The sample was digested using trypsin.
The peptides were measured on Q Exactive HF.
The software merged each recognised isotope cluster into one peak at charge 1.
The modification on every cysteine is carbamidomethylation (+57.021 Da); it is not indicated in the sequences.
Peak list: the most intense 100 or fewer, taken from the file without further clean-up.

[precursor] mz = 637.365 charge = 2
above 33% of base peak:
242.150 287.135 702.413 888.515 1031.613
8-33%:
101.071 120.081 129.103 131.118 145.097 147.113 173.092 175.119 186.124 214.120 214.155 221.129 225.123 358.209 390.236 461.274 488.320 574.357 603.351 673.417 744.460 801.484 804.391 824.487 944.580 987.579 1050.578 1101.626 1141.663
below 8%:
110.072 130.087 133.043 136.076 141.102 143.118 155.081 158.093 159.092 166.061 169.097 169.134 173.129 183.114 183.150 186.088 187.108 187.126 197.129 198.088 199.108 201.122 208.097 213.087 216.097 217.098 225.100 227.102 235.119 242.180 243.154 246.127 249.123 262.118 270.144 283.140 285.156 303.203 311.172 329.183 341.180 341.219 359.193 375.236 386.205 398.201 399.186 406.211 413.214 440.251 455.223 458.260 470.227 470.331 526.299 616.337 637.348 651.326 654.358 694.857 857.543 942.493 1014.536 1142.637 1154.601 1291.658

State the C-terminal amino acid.
R, arginine.

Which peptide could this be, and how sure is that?
1. TANVSVVDLTVR - 0.90

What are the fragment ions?
m/z 175.119: y1
m/z 375.236: y3
m/z 488.320: y4
m/z 603.351: y5
m/z 702.413: y6
m/z 801.484: y7
m/z 888.515: y8
m/z 987.579: y9
m/z 1101.626: y10
m/z 173.092: b2
m/z 287.135: b3
m/z 386.205: b4
m/z 158.093: y1-NH3
m/z 358.209: y3-NH3
m/z 155.081: b2-H2O
m/z 455.223: b5-H2O
m/z 145.097: a2
m/z 285.156: internal-ANV